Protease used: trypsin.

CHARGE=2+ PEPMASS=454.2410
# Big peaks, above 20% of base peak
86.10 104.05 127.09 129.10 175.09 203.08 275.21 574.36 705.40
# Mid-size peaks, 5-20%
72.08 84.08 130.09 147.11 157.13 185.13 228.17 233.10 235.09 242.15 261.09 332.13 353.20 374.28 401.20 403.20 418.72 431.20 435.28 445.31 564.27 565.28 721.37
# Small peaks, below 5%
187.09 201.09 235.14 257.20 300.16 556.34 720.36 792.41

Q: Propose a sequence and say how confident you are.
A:
1) AMMEAVKK	0.99

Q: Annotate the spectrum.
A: 147.11 y1; 275.21 y2; 374.28 y3; 445.31 y4; 574.36 y5; 705.40 y6; 353.20 y6^2; 418.72 y7^2; 203.08 b2; 129.10 y1-H2O; 130.09 y1-NH3; 257.20 y2-H2O; 556.34 y5-H2O; 175.09 a2; 201.09 int(EA); 228.17 int(VK); 233.10 int(ME-CO); 261.09 int(ME); 300.16 int(EAV); 332.13 int(MEA); 431.20 int(MEAV); 72.08 imm V; 84.08 imm K-NH3; 104.05 imm M